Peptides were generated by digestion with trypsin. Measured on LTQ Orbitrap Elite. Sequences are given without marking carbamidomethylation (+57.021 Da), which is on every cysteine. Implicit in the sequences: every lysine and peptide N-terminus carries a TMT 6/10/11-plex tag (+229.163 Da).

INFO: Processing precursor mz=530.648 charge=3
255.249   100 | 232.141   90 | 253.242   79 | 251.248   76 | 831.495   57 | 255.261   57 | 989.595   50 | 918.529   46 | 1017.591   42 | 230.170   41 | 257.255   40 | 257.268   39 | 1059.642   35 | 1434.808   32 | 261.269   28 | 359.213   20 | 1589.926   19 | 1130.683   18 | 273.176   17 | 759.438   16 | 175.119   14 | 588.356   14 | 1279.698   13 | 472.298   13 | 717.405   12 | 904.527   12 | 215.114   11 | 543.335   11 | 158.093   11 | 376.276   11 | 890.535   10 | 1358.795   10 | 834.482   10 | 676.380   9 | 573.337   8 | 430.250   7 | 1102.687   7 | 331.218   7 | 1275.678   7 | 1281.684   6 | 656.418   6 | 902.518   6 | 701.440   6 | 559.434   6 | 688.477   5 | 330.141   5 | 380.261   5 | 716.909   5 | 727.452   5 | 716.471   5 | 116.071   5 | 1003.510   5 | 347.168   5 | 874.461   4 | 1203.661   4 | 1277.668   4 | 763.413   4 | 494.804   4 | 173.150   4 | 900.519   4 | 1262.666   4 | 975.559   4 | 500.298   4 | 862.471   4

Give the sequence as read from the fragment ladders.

Charge 3+ and m/z 530.648 put the neutral mass of the precursor at 1588.922 Da.

The y ladder begins at 19.018 (water plus a proton) and is read from the C-terminus:
y1 175.119: +156.101 = R
y2 232.141: +57.022 = G
y3 347.168: +115.027 = D
y5 573.337: +226.169 = possibly L/I + L/I
y7 759.438: +186.101 = possibly S + V
y8 874.461: +115.023 = D
y9 1003.510: +129.049 = E
MH+ minus the last y ion: 586.42 = K(+229.16) with the terminal +229.16

b fragments, read from the N-terminus, starting with one proton (1.007):
b2 716.471: +715.464 = possibly E + K(+229.16), after taking off the terminal +229.16
b3 831.495: +115.024 = D
b4 918.529: +87.034 = S
b5 1017.591: +99.062 = V
b6 1130.683: +113.092 = L/I
b8 1358.795: +228.112 = possibly D + L/I, or E + V, or M + P
Taking water and the last b ion from MH+ leaves 213.12 = possibly G + R, or N + V

The complement of y 347.168 lies 113.09 from b 1130.683: L/I

The peptide comes out as KEDSVIIDGR, calculated mass 1588.919 Da. Telling L from I takes more than these masses.

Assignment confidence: very strong, 99%
Assignments: y1-NH3 at 158.093, y1 at 175.119, y2-NH3 at 215.114, whole tag at 230.170, y2 at 232.141, y3-NH3 at 330.141, y3 at 347.168, b5-H2O++ at 500.298, a1 at 559.434, y5 at 573.337, a2 at 688.477, b2 at 716.471, y7 at 759.438, b3 at 831.495, y8 at 874.461, a4 at 890.535, b4-H2O at 900.519, b4 at 918.529, y9 at 1003.510, b5 at 1017.591, a6 at 1102.687, b6 at 1130.683, b8 at 1358.795, parent at 1589.926